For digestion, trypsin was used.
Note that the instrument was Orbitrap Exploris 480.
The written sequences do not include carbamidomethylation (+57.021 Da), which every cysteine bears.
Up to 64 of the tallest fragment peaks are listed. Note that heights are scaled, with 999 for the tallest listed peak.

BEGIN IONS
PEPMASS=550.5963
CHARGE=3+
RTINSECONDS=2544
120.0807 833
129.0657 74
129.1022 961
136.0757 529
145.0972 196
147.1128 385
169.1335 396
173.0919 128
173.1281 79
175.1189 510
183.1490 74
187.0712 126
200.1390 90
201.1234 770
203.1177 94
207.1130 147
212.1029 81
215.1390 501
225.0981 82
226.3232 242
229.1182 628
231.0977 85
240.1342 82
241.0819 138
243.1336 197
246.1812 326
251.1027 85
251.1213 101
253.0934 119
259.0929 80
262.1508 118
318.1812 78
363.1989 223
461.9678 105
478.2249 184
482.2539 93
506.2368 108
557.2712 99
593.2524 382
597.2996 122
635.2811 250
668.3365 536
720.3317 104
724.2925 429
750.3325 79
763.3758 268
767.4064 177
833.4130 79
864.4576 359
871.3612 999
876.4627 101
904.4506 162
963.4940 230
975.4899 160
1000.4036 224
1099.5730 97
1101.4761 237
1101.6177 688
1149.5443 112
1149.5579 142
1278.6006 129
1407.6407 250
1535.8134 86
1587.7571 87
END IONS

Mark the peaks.
y1 175.12
y4 506.24
y5 635.28
y6 763.38
y7 876.46
y8 963.49
y8++ 482.25
y10 1149.56
y11 1278.60
y12 1407.64
b2 243.13
a2 215.14

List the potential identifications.
LEEEGQ(deam)SLKEEMAR (strong, 95%)

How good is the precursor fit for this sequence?
The calculated m/z equals 550.5944; accordingly, the error equals +3.4 ppm.

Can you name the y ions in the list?
y1, y4, y5, y6, y7, y8, y10, y11 and y12.

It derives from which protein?
Glial fibrillary acidic protein (Gfap, P47819), residues 329 to 342.